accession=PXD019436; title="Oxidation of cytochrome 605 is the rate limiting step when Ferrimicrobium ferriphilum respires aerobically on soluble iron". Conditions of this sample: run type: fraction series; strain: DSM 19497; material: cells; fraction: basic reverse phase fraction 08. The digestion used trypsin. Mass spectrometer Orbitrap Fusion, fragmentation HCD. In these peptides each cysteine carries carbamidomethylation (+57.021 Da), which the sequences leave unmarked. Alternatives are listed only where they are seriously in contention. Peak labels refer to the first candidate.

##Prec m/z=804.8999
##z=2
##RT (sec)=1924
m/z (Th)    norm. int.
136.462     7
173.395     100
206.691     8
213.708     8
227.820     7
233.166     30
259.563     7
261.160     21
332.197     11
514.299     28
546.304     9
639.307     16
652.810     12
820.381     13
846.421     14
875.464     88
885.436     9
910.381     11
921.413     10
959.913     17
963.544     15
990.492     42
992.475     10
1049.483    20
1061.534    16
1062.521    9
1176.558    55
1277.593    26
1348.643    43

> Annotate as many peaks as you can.
y7 (875.464); y10 (1176.558); y12 (1348.643); y8 (990.492); a2 (233.166); y4 (514.299); y11 (1277.593); b2 (261.160); y11++ (639.307); y9 (1061.534); b3 (332.197)

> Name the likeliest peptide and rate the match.
FIATN[Deamidated]ADPTYPLER - 0.98

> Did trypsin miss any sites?
No missed sites.

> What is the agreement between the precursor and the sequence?
Expected m/z 804.8988; deviation +1.3 ppm.

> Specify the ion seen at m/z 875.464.
m/z 875.464: y7, the last 7 residues (PTYPLER), charge 1+.

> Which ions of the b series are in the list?
b2 and b3.